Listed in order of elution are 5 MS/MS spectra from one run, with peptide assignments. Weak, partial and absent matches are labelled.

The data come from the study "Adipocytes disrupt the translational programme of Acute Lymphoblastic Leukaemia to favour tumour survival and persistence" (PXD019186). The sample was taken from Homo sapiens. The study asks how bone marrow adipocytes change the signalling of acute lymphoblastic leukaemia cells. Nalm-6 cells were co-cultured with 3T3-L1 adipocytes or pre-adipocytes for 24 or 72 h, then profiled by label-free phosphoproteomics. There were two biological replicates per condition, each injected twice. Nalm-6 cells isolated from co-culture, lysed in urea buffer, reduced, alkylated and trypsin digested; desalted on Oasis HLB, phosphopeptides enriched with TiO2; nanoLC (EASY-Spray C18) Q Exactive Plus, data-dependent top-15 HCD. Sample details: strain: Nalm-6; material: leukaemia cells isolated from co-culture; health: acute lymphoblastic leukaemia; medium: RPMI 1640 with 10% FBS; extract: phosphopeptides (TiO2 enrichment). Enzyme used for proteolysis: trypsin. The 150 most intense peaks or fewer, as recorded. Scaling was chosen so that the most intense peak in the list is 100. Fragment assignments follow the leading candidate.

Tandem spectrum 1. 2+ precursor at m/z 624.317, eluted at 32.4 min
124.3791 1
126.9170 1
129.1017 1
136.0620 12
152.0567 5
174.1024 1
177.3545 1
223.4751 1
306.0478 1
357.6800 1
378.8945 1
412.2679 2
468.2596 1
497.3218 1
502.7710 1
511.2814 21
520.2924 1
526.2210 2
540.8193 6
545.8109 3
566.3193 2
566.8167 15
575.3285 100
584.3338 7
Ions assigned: none made
Match: unidentified

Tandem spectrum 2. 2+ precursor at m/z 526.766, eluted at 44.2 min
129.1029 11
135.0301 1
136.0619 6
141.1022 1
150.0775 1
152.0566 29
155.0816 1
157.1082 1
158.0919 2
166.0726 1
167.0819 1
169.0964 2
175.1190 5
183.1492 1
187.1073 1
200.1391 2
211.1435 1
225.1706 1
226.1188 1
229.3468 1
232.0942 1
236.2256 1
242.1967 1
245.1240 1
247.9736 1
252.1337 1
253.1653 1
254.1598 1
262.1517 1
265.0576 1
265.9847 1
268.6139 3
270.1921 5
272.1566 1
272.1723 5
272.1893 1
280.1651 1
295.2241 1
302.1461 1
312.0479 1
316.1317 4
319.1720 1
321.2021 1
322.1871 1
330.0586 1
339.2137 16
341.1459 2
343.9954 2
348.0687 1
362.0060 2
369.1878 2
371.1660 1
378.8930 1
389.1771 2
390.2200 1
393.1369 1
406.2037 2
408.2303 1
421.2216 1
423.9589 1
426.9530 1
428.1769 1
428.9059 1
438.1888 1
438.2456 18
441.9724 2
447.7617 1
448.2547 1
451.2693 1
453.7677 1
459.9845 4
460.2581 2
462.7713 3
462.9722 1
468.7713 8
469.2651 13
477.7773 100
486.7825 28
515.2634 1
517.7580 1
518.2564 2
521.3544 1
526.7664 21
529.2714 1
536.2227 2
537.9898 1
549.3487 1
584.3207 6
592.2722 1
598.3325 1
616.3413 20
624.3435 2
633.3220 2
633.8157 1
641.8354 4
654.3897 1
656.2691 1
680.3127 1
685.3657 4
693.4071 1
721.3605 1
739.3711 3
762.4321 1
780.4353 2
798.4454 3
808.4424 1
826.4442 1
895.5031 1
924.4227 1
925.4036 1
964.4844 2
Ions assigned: y1 +R = 175.1190, y2 +S = 262.1517, y3 +G = 319.1720, y4 +S = 406.2037, y5++ +P = 252.1337, y6 +L = 616.3413, y1-H2O = 157.1082, y1-NH3 = 158.0919, y2-NH3 = 245.1240, y3-NH3 = 302.1461, y4-NH3 = 389.1771, y6-H2O = 598.3325, b3-H3PO4 = 339.2137, b5-H3PO4 = 549.3487, b7-H3PO4 = 693.4071, b8-H3PO4 = 780.4353, p-H3PO4++ = 477.7773, p-H2O++ = 517.7580, p-NH3++ = 518.2564, p++ = 526.7664, LP-CO internal = 183.1492, LP internal = 211.1435, SGS internal = 232.0942, LR-CO internal = 242.1967, LR internal = 270.1921
Match: S[Phospho]LRLPSGSR, more likely than not, 75%

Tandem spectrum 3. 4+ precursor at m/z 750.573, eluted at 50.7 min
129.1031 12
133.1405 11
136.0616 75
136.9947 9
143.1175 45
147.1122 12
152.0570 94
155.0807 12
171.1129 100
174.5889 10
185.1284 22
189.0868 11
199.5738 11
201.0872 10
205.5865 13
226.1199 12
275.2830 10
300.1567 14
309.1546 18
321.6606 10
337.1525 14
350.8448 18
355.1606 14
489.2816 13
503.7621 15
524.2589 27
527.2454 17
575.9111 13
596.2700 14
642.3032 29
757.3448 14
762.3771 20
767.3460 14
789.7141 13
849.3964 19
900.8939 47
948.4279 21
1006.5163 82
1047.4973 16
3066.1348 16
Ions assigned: y1 +K = 147.1122, y5 = 642.3032, y5++ = 321.6606, y9 = 1006.5163, y9++ = 503.7621, b2 +VA = 171.1129, b3 +E = 300.1567, y1-H2O = 129.1031, y17-H3PO4++ = 900.8939, a2 = 143.1175, PGA internal = 226.1199, AEPG internal = 355.1606, PGAEAT internal = 527.2454
Match: VAEPGAEATSSTGEES[Phospho]GSEHPPAVPM[Oxidation]HNK, less likely, 25% / VAEPGAEATSSTGEESGS[Phospho]EHPPAVPM[Oxidation]HNK, less likely, 20%
Localization is not certain.

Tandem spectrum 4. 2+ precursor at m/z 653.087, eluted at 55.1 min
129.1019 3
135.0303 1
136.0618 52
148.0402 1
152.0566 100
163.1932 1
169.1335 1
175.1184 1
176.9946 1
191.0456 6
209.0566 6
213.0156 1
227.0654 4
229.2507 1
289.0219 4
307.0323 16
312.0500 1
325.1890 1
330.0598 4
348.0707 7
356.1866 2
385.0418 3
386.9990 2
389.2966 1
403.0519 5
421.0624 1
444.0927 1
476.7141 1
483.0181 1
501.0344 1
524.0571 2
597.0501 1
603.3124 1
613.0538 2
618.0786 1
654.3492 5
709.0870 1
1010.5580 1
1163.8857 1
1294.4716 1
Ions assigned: none made
Match: unassigned

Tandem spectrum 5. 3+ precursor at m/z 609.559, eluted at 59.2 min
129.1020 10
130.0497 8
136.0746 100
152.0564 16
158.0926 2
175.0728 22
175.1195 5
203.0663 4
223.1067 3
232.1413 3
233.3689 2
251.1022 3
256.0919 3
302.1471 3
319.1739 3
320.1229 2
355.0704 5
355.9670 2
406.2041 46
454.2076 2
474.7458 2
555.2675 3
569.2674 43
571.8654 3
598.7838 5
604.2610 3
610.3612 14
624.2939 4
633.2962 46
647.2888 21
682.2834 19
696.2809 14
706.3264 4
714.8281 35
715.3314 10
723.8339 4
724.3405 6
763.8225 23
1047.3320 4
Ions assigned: y1 +R = 175.1195, y2 +G = 232.1413, y3 +S = 319.1739, y4 +S = 406.2041, y5 +Y = 569.2674, y10++ = 604.2610, b2 +DS = 203.0663, y1-NH3 = 158.0926, y3-NH3 = 302.1471, y10-H3PO4++ = 555.2675, y11-H3PO4++ = 598.7838, y12-H3PO4++ = 682.2834, y13-H3PO4++ = 763.8225, a2 = 175.0728, SY-CO internal = 223.1067, SY internal = 251.1022, imm. Y = 136.0746
Match: DSYS[Phospho]SSRS[Phospho]DLYSSGR, about even, 50% / DSYS[Phospho]SS[Phospho]RSDLYSSGR, about even, 40%
Localization is not certain.
Species: Homo sapiens